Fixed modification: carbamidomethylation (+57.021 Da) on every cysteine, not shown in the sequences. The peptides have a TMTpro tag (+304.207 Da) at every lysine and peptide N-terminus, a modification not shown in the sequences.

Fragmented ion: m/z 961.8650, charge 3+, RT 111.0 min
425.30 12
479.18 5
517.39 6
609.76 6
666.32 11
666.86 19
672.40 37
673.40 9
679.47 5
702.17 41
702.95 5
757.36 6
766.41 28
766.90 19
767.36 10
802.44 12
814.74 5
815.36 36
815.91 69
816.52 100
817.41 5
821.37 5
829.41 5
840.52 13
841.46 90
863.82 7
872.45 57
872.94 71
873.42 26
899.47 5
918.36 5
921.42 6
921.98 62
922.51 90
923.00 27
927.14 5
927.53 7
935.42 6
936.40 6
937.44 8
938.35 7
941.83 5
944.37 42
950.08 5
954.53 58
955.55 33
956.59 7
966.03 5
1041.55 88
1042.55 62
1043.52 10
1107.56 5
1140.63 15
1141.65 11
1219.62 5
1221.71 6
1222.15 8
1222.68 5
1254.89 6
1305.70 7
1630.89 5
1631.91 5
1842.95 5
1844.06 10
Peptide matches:
1. LVATGDLDELAEVLVSPGQPLWTR, high, 90%
Modifications: only the fixed ones; Elemental formula: C124[13C]7H212N30[15N]2O40; Monoisotopic mass: 2882.5714 Da; Error: +0.6 ppm; Bonds covered: 9 of 23; Source protein: Adenylosuccinate lyase (KY5_6790, A0A291QJR5); Protein's organism: Streptomyces formicae
Annotated peaks: 672.40 -> y5, 954.53 -> y8, 1041.55 -> y9, 1140.63 -> y10, 517.39 -> b2, 666.86 -> b10²⁺, 702.17 -> b11²⁺, 766.41 -> b12²⁺, 1630.89 -> b13, 815.91 -> b13²⁺, 872.94 -> b14²⁺, 1842.95 -> b15, 922.51 -> b15²⁺, 840.52 -> y7-NH3, 936.40 -> y8-H2O, 937.44 -> y8-NH3, 757.36 -> b12-H2O²⁺, 673.40 -> y5+i, 1141.65 -> y10+i, 1631.91 -> b13+i

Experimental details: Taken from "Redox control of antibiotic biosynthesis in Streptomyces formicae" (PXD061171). The sample under study is from Streptomyces formicae. Recorded for this sample: material: whole-cell biomass; medium: SFM agar; time: 5 days growth. Proteins were subjected to digestion with trypsin. Fragmentation by CID; spectra measured on Orbitrap Eclipse. Expect fragment mass errors of up to 0.5 m/z.